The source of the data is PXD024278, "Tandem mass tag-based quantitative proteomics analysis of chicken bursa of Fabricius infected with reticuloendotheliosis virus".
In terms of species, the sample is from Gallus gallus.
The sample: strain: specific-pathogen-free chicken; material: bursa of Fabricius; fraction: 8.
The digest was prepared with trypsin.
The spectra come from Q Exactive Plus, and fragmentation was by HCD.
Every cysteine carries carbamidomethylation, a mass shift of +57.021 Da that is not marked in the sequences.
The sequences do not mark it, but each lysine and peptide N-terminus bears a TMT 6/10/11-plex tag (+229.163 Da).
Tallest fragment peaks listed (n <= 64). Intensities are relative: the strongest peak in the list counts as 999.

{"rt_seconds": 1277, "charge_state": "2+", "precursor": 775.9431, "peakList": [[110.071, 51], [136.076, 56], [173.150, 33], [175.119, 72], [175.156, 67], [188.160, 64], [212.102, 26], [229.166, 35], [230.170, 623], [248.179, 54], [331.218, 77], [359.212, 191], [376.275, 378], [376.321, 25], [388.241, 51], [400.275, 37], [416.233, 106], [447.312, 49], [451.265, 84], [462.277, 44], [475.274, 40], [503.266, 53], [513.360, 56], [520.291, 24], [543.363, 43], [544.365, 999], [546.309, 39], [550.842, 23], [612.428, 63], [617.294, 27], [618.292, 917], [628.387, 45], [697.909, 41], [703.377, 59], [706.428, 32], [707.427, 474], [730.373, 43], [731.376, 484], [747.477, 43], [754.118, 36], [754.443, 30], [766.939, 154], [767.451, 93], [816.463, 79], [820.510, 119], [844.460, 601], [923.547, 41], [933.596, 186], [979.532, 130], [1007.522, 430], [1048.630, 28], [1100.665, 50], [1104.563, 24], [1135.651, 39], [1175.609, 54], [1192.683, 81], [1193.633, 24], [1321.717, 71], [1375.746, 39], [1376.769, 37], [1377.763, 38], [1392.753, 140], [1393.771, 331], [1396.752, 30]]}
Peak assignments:
* 376.275 = y1 +K
* 447.312 = y2 +A
* 544.365 = y3 +P
* 707.427 = y4 +Y
* 820.510 = y5 +I
* 933.596 = y6 +I
* 1048.630 = y7 +D
* 1135.651 = y8 +S
* 1192.683 = y9 +G
* 359.212 = b1 +E
* 416.233 = b2 +G
* 503.266 = b3 +S
* 618.292 = b4 +D
* 731.376 = b5 +I
* 844.460 = b6 +I
* 1007.522 = b7 +Y
* 1175.609 = b9 +PA
* 331.218 = a1
* 388.241 = a2
* 475.274 = a3
* 703.377 = a5
* 816.463 = a6
* 979.532 = a7
* 766.939 = parent-18^2+
* 136.076 = immonium Y
* 230.170 = tag ion
Top hit: EGSDIIYPAK (prob. 99%)
Monoisotopic mass: 1549.8758 Da; Matched intensity: 76%; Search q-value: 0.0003; Source protein: DnaJ heat shock protein family (Hsp40) member B1 (DNAJB1, A0A3Q2UAA1); Residues: 248-257; Stretches of unproven order: none